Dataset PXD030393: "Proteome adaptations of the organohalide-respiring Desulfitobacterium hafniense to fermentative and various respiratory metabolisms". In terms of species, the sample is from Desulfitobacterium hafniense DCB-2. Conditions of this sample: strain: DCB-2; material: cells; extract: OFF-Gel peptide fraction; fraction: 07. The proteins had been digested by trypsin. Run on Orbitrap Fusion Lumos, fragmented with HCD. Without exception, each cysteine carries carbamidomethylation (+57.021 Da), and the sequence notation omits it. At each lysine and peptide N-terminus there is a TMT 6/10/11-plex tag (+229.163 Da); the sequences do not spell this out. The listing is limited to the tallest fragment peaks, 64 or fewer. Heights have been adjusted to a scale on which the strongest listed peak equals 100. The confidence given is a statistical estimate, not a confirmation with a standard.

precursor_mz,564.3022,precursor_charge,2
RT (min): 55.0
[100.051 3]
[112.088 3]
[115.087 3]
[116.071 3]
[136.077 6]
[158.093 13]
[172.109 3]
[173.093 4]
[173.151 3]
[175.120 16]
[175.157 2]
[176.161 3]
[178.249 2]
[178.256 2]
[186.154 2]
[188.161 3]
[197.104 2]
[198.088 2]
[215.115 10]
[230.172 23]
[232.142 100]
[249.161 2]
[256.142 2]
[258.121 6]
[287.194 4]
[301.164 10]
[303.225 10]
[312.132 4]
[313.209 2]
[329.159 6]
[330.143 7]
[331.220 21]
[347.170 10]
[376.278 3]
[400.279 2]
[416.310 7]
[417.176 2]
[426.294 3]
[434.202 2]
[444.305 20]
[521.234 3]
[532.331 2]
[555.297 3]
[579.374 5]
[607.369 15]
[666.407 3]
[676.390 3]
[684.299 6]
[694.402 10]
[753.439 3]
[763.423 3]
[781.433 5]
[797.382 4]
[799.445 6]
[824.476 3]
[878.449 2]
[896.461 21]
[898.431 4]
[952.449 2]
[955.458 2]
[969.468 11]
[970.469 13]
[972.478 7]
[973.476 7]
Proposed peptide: TIYSSN(deam)GR
Assignment confidence: 99%
Other contenders: nothing close
Modifications: deamidation on N6
Mass error: +6.8 ppm
Share of listed intensity explained: 73%
Cleavages seen: 7 of 7
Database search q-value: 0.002
Species: Desulfitobacterium hafniense
Observed mass: 1126.590 Da
Order not shown by the fragments: none
Fragment ions: {"imm. R-17": 112.088, "imm. Y": 136.077, "y1-17": 158.093, "y1": 175.120, "y2-17": 215.115, "tag ion": 230.172, "y2": 232.142, "a1": 303.225, "y3-18": 329.159, "y3-17": 330.143, "b1": 331.220, "y3": 347.170, "a2": 416.310, "y4-17": 417.176, "b2-18": 426.294, "y4": 434.202, "b2": 444.305, "y5": 521.234, "precursor-18^2+": 555.297, "a3": 579.374, "b3": 607.369, "a4": 666.407, "b4-18": 676.390, "y6": 684.299, "b4": 694.402, "a5": 753.439, "b5-18": 763.423, "b5": 781.433, "y7": 797.382, "b6-18": 878.449, "b6": 896.461}